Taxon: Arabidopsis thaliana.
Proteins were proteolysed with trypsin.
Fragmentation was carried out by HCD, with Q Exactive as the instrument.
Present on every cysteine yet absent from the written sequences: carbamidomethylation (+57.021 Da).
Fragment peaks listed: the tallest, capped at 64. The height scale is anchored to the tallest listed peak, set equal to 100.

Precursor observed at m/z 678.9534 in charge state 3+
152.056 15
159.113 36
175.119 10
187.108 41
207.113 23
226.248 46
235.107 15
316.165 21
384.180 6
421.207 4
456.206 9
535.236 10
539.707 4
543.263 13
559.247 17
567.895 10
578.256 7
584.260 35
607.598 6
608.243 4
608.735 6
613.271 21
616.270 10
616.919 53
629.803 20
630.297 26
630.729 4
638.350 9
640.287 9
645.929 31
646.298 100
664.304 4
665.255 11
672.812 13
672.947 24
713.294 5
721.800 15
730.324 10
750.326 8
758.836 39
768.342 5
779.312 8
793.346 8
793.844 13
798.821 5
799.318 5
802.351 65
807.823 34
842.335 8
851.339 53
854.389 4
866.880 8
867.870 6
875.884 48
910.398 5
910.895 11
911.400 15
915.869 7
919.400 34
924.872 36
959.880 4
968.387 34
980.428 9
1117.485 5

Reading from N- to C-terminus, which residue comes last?
Arginine, written R.

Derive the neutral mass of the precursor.
With 1.00728 as the proton mass, (m/z − 1.00728) × 3 = 2033.838 Da.

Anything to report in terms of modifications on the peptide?
Yes - phosphorylation on S10.

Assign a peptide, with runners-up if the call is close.
VSFSGDLNHS[Phospho]GSHSGSHSR (very high, 99%)

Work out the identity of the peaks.
mz,ion
646.298,prec-H3PO4+++
802.351,y16-H3PO4++
616.919,y17+++
851.339,y16++
875.884,y17-H3PO4++
187.108,b2+
758.836,y15-H3PO4++
924.872,y17++
159.113,a2+
807.823,y15++
919.400,y18-H3PO4++
968.387,y18++
645.929,y18+++
630.297,y6+
672.947,prec-H2O+++
613.271,y6-NH3+
316.165,b3-H2O+
559.247,y11-H3PO4++
911.400,y9+
235.107,y4-NH3++
721.800,y13++
672.812,y13-H3PO4++
543.263,y5+
665.255,y12++
616.270,y12-H3PO4++
175.119,y1+
567.895,y16+++
730.324,y14-H3PO4++
980.428,y10-H3PO4+
456.206,y9++
779.312,y14++
750.326,y7-NH3+
842.335,y16-H2O++
915.869,y17-H2O++
384.180,y7++
1117.485,y11-H3PO4+
799.318,y15-NH3++
713.294,y13-NH3++
798.821,y15-H2O++
959.880,y18-NH3++
608.243,y11++
854.389,y8+
421.207,b4+
539.707,y10++